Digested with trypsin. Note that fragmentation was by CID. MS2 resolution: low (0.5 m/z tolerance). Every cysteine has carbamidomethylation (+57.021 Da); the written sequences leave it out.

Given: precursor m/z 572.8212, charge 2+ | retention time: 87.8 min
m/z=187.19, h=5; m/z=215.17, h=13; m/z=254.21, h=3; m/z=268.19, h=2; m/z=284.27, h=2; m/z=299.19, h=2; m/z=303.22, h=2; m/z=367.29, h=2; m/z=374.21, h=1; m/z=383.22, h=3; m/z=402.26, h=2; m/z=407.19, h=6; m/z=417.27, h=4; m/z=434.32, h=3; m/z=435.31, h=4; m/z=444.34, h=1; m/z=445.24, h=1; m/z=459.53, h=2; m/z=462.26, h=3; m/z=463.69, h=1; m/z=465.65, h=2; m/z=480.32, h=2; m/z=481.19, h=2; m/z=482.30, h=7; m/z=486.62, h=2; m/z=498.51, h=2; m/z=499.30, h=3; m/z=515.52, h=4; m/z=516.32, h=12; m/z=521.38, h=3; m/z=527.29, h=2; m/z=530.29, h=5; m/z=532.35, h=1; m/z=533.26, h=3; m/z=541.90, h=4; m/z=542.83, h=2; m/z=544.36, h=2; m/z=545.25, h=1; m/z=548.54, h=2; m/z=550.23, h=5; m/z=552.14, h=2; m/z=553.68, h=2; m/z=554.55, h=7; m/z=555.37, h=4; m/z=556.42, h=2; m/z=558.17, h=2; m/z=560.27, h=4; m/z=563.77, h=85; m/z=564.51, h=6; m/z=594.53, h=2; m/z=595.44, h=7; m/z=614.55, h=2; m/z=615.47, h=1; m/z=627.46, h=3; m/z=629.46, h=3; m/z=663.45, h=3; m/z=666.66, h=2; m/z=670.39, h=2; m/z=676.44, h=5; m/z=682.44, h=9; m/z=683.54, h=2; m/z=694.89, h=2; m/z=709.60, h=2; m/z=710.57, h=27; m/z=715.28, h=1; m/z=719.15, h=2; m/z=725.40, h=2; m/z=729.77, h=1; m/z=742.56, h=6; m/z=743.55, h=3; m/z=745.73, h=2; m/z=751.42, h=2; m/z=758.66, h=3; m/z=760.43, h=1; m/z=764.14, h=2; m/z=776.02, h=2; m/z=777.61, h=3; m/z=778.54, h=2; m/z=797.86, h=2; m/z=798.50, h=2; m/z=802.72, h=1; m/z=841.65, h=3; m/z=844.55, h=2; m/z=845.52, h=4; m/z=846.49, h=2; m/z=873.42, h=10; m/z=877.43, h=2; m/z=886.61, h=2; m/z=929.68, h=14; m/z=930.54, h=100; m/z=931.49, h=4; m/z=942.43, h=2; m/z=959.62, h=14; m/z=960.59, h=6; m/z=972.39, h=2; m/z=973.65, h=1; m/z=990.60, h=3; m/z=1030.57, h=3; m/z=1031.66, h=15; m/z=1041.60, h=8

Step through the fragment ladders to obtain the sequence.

Precursor at m/z 572.8212 and 2+, hence neutral mass 1143.628 Da.

Reading from the C-terminal end, the y series starts at water plus a proton (19.018):
y? 268.19: +249.17 = residues not identified by this step
y? 367.29: +99.10 = V
y? 482.30: +115.01 = D
y? 595.44: +113.14 = L/I
y? 710.57: +115.13 = D
y? 873.42: +162.85 = Y
y? 930.54: +57.12 = G
y? 1031.66: +101.12 = T
From the end of the y ladder to the whole peptide (MH+): 112.98 = L/I

The b series is read from the N-terminus and starts from a proton (1.007):
b2 215.17: +214.16 = maybe D + V, or L/I + T; order not shown
b4 435.31: +220.14 = maybe G + Y; order not shown
b5 550.23: +114.92 = D
b6 663.45: +113.22 = L/I
b? 990.60: +327.15 = residues not identified by this step
End of the b ladder to MH+ - H2O: 136.02 = residues not identified by this step

The complement of y 268.19 lies 113.15 from b 990.60: L/I

What the steps support is LTGYDLDVL<gap 136.02>; they leave the rest open. L stands for leucine or isoleucine, which have the same mass.

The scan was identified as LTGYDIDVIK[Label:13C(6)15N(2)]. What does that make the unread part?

- K[Label:13C(6)15N(2)]: calculated 136.109, observed 136.02
The whole peptide comes to 1143.627 Da, against 1143.628 measured.

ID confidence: almost certain
Assigned peaks: 268.19 = y2; 367.29 = y3; 482.30 = y4; 595.44 = y5; 710.57 = y6; 873.42 = y7; 930.54 = y8; 1031.66 = y9; 516.32 = y9^2; 215.17 = b2; 435.31 = b4; 550.23 = b5; 663.45 = b6; 990.60 = b9; 254.21 = b3-H2O; 417.27 = b4-H2O; 187.19 = a2; 407.19 = a4; 563.77 = parent-H2O^2; 931.49 = y8 13C